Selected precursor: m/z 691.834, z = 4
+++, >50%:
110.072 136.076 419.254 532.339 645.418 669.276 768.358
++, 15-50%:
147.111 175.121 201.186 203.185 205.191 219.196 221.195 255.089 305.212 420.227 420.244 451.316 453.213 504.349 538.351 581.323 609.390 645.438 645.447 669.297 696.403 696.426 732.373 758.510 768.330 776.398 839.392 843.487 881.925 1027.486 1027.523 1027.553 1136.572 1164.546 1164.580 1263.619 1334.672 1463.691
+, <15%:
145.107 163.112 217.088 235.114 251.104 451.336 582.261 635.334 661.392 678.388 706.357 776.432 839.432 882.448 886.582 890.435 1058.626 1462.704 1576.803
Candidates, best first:
  (+304.21)-DLQNN(+0.98)HHVAEIADYAVSEYN(+0.98)R	toss-up
  (+304.21)-DLQN(+0.98)NHHVAEIADYAVSEYN(+0.98)R	toss-up
Source protein: Cystatin domain-containing protein (Ahy_B04g069555, A0A444ZCY5); Taxon: Arachis hypogaea
Peak annotations, assuming the first: 136.076: immonium Y | 669.276: y5 | 110.072: immonium H | 768.358: y6 | 175.121: y1 | 420.244: b1 | 1463.691: b10 | 453.213: y3 | 1334.672: b9 | 732.373: b10^2+ | 1027.523: b6 | 305.212: tag ion | 1164.546: y20-17^2+ | 1164.580: b7 | 839.392: y7 | 1263.619: b8 | 881.925: b13^2+ | 582.261: y4 | 890.435: b5 | 661.392: b3 | 1576.803: b11

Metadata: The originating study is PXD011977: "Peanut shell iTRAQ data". Sample: Arachis hypogaea. Sample details: run type: fraction series; material: shell; extract: high-pH reversed-phase peptide fraction; itraq channels: mixed treatment conditions. Digest: trypsin. Instrument: TripleTOF 5600.